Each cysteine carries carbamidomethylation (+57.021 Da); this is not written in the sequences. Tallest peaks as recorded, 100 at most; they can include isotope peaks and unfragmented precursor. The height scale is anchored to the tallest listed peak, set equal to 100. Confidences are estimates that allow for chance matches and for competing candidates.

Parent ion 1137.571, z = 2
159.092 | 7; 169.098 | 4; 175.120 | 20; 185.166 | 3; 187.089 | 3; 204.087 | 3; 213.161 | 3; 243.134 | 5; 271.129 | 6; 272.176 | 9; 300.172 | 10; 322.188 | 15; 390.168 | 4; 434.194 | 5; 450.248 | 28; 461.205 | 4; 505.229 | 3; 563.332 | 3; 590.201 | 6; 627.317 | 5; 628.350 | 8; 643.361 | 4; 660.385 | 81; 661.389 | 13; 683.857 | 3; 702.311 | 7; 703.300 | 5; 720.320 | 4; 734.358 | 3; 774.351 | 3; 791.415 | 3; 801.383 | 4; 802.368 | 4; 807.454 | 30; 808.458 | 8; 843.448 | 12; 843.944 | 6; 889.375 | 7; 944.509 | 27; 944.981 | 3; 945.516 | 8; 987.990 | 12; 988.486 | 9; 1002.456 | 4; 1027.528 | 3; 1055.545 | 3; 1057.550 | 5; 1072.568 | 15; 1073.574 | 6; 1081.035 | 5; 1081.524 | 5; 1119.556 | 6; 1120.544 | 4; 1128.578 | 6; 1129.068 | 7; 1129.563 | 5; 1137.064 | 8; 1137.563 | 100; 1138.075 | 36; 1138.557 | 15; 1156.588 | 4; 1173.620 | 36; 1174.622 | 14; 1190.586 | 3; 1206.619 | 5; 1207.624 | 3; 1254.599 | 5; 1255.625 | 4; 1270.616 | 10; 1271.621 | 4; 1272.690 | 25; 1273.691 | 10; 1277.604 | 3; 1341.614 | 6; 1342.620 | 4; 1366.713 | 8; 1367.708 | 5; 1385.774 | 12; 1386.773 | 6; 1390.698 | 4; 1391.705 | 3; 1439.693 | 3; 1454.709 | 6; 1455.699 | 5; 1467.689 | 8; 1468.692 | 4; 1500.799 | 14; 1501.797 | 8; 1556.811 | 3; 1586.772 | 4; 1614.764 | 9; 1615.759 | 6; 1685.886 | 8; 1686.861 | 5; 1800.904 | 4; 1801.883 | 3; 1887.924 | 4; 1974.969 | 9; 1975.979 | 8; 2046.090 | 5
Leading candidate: LWSSDGQDIVTQHFPIQFR
Reliability: 0.99
Alternatives: nothing close
Formula: C104H152N28O30
Calculated mass: 2273.1229 Da
Bond coverage: 17 of 18
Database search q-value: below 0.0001
Observed mass: 2273.127 Da
Residues the ladder does not order: G6-Q7
Fragment ions: 175.120 y1, 322.188 y2, 450.248 y3, 563.332 y4, 660.385 y5, 807.454 y6, 944.509 y7, 1072.568 y8, 1173.620 y9, 1272.690 y10, 1385.774 y11, 1500.799 y12, 1685.886 y14, 843.448 y14^2+, 1800.904 y15, 1887.924 y16, 1974.969 y17, 987.990 y17^2+, 1081.035 y18^2+, 300.172 b2, 774.351 b7, 889.375 b8, 1002.456 b9, 1467.689 b13, 1614.764 b14, 643.361 y5-NH3, 1055.545 y8-NH3, 1156.588 y9-NH3, 272.176 a2, 1439.693 a13, 1586.772 a14, 1128.578 precursor-H2O^2+, 185.166 IV-CO internal, 213.161 IV internal, 159.092 W immonium, 661.389 y5 13C, 808.458 y6 13C, 843.944 y14^2+ 13C, 945.516 y7 13C, 988.486 y17^2+ 13C, 1073.574 y8 13C, 1174.622 y9 13C, 1273.691 y10 13C, 1386.773 y11 13C, 1468.692 b13 13C, 1501.797 y12 13C, 1615.759 b14 13C, 1975.979 y17 13C

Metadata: Species of origin: Bombyx mori. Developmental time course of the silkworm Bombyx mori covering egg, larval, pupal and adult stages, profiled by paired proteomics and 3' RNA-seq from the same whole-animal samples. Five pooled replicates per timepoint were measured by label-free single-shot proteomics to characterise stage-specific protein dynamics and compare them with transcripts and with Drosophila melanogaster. The sample: material: whole animal; time: pupa, day 3 post-pupation; stage: pupa. Protease used: trypsin. MS instrument: Orbitrap Exploris 480 | fragmentation: HCD.